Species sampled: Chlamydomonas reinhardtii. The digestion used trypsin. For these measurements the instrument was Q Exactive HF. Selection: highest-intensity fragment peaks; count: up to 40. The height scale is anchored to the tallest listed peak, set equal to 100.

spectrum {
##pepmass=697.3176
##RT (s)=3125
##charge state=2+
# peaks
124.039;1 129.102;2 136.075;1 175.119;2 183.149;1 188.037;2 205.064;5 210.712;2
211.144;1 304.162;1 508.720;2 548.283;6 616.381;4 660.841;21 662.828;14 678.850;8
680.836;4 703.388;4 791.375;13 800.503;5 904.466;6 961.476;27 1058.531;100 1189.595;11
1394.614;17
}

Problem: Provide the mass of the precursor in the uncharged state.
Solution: That works out to 1392.621 Da: (m/z − 1.00728) × 2.

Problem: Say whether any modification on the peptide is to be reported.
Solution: Yes; oxidation on M2.

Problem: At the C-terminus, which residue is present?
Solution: Arginine, i.e. R.

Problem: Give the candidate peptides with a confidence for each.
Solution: GM(ox)MPGIQDMLER
Reliability: very strong
Alternatives: none

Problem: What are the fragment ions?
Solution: 175.119 -> y1 | 304.162 -> y2 | 548.283 -> y4 | 791.375 -> y6 | 904.466 -> y7 | 961.476 -> y8 | 1058.531 -> y9 | 205.064 -> b2

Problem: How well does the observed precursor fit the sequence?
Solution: Theory gives m/z 697.3173; the error is then +0.5 ppm.

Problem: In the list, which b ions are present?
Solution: b2.